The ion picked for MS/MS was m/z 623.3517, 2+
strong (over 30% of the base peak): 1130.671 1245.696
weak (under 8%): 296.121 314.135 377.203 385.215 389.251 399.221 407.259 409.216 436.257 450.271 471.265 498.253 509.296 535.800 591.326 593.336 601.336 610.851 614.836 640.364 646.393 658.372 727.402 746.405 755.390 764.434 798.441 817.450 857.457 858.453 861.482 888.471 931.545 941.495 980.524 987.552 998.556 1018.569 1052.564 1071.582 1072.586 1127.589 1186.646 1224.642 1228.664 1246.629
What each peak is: 389.251 = y3 | 764.434 = y6 | 861.482 = y7 | 509.296 = y8 2+ | 1130.671 = y9 | 385.215 = b3 | 857.457 = b7 | 1071.582 = b9 | 614.836 = parent-NH3 2+ | 1245.696 = parent | 1072.586 = b9 isotope
Peptide: DIRPFVETLR
Confidence in the match: 99%
Mods: none | Share of listed intensity explained: 66% | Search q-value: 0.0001 | Organism: Caulobacter vibrioides

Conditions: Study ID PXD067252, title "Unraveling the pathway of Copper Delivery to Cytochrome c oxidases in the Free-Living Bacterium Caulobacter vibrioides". Organism of origin: Caulobacter vibrioides NA1000. The sample: strain: NA1000; material: whole cells. Proteins were digested with trypsin. Analysis was carried out on timsTOF Pro.